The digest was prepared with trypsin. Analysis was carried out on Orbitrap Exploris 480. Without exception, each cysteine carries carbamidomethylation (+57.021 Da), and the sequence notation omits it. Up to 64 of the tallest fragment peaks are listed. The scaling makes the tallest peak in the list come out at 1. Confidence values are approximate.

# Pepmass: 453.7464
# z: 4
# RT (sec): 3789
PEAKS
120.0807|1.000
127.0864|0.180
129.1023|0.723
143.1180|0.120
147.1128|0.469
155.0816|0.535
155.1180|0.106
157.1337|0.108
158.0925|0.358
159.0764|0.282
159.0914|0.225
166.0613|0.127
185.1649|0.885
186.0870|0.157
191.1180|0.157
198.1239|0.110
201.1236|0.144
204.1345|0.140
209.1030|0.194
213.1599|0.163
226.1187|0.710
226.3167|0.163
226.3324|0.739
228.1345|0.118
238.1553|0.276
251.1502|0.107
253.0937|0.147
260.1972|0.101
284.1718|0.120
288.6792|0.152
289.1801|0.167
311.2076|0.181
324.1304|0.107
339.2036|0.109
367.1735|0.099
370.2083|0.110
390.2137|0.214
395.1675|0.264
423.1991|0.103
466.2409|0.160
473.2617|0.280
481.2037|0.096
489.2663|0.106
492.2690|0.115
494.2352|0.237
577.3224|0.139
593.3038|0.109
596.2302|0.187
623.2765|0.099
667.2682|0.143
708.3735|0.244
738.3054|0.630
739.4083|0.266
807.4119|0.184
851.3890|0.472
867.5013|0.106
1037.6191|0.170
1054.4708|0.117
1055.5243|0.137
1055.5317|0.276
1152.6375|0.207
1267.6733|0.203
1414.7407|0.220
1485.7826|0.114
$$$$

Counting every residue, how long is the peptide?
16 residues long.

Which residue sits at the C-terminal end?
Residue: lysine (K).

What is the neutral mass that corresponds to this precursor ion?
With 1.00728 as the proton mass, (m/z − 1.00728) × 4 = 1810.956 Da.

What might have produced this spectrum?
VINAFDDGLKHLDNLK
Certainty: secure

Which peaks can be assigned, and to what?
{"120.0807": "immonium F", "129.1023": "y1-18", "147.1128": "y1", "185.1649": "a2", "213.1599": "b2", "260.1972": "y2", "370.2083": "y6(2+)", "489.2663": "y4", "739.4083": "y6", "867.5013": "y7", "1037.6191": "y9", "1152.6375": "y10", "1267.6733": "y11", "1414.7407": "y12", "1485.7826": "y13"}

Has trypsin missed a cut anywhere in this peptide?
1, on the C-terminal side of K10.

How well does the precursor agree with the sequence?
We calculate m/z 453.7467, so the error is -0.7 ppm.